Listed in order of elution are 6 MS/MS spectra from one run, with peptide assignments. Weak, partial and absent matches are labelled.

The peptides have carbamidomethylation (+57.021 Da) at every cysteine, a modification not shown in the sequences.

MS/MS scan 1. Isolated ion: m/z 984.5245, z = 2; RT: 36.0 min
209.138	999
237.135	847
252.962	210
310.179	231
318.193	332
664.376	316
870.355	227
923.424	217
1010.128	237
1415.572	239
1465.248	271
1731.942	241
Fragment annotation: 1731.942 (y15) | 237.135 (b2) | 664.376 (b6) | 318.193 (b3-H2O) | 209.138 (a2)
Proposed peptide: HVVQSISTQQEK[Acetyl]ETIAK [55%]

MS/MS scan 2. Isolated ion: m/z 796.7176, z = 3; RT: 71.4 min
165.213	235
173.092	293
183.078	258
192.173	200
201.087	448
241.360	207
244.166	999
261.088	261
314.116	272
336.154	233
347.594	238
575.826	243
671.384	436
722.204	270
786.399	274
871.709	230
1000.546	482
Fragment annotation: 244.166 (y2) | 671.384 (y5) | 1000.546 (y8) | 201.087 (b2) | 183.078 (b2-H2O) | 314.116 (b3-H2O) | 173.092 (a2) | 261.088 (internal ME)
Proposed peptide: EAMEDGEIDGNKVTLDWAK[Acetyl]PK [90%]
Mods: acetylation on K19
Theoretical neutral mass: 2387.1315 Da
Intensity explained: 62%
Backbone bonds with an ion: 4 of 20
Residues the ladder does not order: E1-A2, M3-V13, T14-D16, W17-K19, P20-K21

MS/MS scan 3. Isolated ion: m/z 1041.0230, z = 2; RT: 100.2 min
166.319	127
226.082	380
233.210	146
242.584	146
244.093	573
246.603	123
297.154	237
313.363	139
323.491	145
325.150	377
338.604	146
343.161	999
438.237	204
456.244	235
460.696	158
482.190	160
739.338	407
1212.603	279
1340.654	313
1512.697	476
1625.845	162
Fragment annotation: 739.338 (y7) | 1212.603 (y11) | 1340.654 (y13) | 1512.697 (y15) | 244.093 (b2) | 343.161 (b3) | 456.244 (b4) | 226.082 (b2-H2O) | 325.150 (b3-H2O) | 438.237 (b4-H2O)
Proposed peptide: ENVLIGDGAGFK[Acetyl]VAMGAFDK [85%]
Mods: acetylation on K12
Theoretical neutral mass: 2080.0299 Da
Intensity explained: 72%
Backbone bonds with an ion: 7 of 19
Residues the ladder does not order: E1-N2, G6-D7, G8-A9, G10-V13, A14-K20

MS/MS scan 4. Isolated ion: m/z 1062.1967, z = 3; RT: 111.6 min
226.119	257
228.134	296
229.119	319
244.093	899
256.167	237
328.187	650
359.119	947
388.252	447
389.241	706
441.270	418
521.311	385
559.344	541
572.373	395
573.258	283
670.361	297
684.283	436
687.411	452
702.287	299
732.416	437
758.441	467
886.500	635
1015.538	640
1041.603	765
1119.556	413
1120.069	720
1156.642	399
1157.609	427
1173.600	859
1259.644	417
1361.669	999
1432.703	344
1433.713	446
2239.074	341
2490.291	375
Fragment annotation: 389.241 (y3) | 559.344 (y5) | 687.411 (y6) | 758.441 (y7) | 886.500 (y8) | 1015.538 (y9) | 1173.600 (y11) | 1361.669 (y13) | 1432.703 (y14) | 244.093 (b2) | 359.119 (b3) | 573.258 (b5) | 702.287 (b6) | 684.283 (b6-H2O) | 226.119 (internal PQ) | 229.119 (internal DI) | 256.167 (internal LAA) | 1433.713 (y14+i)
Proposed peptide: NEDITEPQSILAAAEK[Acetyl]AGMSAEQAQGLLEK [90%]
Mods: acetylation on K16
Theoretical neutral mass: 3183.5605 Da
Intensity explained: 58%
Backbone bonds with an ion: 13 of 29
Residues the ladder does not order: N1-E2, I4-T5, P7-K16, G18-M19, S20-A21, G26-L27, L28-K30

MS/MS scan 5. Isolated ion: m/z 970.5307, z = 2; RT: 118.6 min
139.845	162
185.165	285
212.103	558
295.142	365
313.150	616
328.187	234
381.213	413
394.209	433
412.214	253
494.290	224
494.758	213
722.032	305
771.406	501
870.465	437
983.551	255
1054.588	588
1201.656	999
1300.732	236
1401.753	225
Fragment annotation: 381.213 (y3) | 494.290 (y4) | 771.406 (y6) | 870.465 (y7) | 983.551 (y8) | 1054.588 (y9) | 1201.656 (y10) | 1300.732 (y11) | 1401.753 (y12) | 328.187 (b3) | 185.165 (a2) | 212.103 (internal PN) | 313.150 (internal PNT) | 412.214 (internal PNTV)
Proposed peptide: VLDPNTVFALVNYISFK [99%]
Mods: none
Theoretical neutral mass: 1939.0455 Da
Intensity explained: 80%
Backbone bonds with an ion: 10 of 16
Residues the ladder does not order: V1-D3, P4-N5, N12-Y13, S15-K17

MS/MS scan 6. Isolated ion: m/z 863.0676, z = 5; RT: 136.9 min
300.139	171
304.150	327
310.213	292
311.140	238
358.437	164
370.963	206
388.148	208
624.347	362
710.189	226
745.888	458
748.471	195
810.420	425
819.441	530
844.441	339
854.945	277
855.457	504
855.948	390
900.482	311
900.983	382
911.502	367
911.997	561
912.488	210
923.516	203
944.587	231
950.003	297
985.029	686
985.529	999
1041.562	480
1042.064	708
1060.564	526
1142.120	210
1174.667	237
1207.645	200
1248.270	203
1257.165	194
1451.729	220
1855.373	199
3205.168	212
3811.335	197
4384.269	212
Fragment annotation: 624.347 (y5) | 810.420 (y6) | 923.516 (y7) | 1060.564 (y8) | 819.441 (y13(2+)) | 854.945 (y14(2+)) | 911.502 (y15(2+)) | 985.029 (y16(2+)) | 1041.562 (y17(2+)) | 311.140 (b2) | 745.888 (b14(2+)) | 900.482 (b17(2+)) | 950.003 (b18(2+)) | 310.213 (internal PVL) | 900.983 (b17(2+)+i) | 911.997 (y15(2+)+i) | 985.529 (y16(2+)+i) | 1042.064 (y17(2+)+i)
Proposed peptide: FYTEDSPGLKVGPVPVLVMSLLFIASVFMLHIWGKYTR [90%]
Mods: none
Theoretical neutral mass: 4310.3040 Da
Intensity explained: 61%
Backbone bonds with an ion: 13 of 37
Residues the ladder does not order: F1-Y2, T3-V14, P15-L17, M19-L21, S26-L30, G34-R38

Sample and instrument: The sample originates from Homo sapiens. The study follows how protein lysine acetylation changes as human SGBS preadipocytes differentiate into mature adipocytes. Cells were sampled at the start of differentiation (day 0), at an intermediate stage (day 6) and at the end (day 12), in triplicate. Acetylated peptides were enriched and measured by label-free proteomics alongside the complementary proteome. Experimental condition: strain: SGBS; material: differentiating adipocytes (cells); treatment: adipogenic differentiation; extract: acetyl-lysine immunoaffinity enriched peptides. Proteins were cut into peptides with trypsin. Instrument: Q Exactive HF.